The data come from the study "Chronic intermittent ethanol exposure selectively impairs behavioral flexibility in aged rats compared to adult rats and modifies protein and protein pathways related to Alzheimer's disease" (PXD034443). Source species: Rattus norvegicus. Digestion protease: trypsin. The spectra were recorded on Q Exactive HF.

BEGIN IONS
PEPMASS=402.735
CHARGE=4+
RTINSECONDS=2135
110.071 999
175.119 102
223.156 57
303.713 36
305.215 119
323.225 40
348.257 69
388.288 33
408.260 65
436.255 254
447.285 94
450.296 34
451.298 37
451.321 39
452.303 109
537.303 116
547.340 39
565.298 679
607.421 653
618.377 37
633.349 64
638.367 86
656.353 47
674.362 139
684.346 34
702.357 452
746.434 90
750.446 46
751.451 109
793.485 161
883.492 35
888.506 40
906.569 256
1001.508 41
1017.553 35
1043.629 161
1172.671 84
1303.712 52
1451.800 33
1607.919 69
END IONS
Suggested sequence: [+304.2071]-MEHIADK[+304.2071]R
ID confidence: 99%
Other contenders: n/a
Calculated mass: 1606.9110 Da
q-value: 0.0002
Source protein: ATP-sensitive inward rectifier potassium channel 10 (Kcnj10, P49655)
Organism: Rattus norvegicus
Precursor neutral mass: 1606.911 Da
Labelled peaks: immonium H (110.071), y1 (175.119), intact tag (305.215), a1 (408.260), b1 (436.255), a2 (537.303), b2 (565.298), y2 (607.421), a3 (674.362), b3-H2O (684.346), b3 (702.357), y4 (793.485), y5 (906.569), b6 (1001.508), y6 (1043.629), y7 (1172.671), prec (1607.919)